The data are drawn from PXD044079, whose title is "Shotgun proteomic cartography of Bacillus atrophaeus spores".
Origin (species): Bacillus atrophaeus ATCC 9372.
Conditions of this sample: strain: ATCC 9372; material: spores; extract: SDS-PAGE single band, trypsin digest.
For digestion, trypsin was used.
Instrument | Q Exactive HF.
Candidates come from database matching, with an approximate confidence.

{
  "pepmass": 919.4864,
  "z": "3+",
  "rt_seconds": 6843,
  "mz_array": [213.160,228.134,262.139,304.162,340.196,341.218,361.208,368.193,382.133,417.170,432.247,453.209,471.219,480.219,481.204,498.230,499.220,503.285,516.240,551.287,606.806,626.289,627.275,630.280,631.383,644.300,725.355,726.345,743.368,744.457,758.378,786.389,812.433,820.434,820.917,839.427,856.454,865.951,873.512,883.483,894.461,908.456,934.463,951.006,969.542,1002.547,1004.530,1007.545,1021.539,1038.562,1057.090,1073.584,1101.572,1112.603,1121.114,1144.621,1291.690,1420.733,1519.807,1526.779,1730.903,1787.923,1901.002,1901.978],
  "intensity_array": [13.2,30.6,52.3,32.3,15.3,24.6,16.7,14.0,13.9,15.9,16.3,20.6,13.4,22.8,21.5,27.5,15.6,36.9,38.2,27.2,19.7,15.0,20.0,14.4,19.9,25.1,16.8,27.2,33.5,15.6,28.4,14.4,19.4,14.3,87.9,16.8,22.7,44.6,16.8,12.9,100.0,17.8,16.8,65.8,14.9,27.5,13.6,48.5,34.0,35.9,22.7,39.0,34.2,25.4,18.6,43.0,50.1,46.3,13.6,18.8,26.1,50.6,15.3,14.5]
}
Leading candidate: AGSNSVQVIIGPNVEFAAEELKAAVKD (confidence 99%)
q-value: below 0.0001 | From protein: PTS system N-acetylglucosamine-specific transporter subunit IICB (BATR1942_01455, A0ABM5LU30) | Residues: 427-453 | Measured neutral mass: 2755.437 Da
Fragment matches: 213.160 -> int. VI | 228.134 -> int. VQ | 262.139 -> y2 | 341.218 -> int. QVI | 361.208 -> y3 | 368.193 -> int. GPNV | 417.170 -> b5 | 432.247 -> y4 | 498.230 -> b6-H2O | 499.220 -> b6-NH3 | 503.285 -> y5 | 516.240 -> b6 | 626.289 -> b7-H2O | 627.275 -> b7-NH3 | 631.383 -> y6 | 644.300 -> b7 | 725.355 -> b8-H2O | 726.345 -> b8-NH3 | 743.368 -> b8 | 744.457 -> y7 | 839.427 -> b9-NH3 | 856.454 -> b9 | 865.951 -> y16++ | 873.512 -> y8 | 894.461 -> y17++ | 951.006 -> y18++ | 969.542 -> b10 | 1002.547 -> y9 | 1007.545 -> y19++ | 1057.090 -> y20++ | 1073.584 -> y10 | 1112.603 -> y21-NH3++ | 1121.114 -> y21++ | 1144.621 -> y11 | 1291.690 -> y12 | 1420.733 -> y13 | 1519.807 -> y14 | 1730.903 -> y16 | 1787.923 -> y17 | 1901.002 -> y18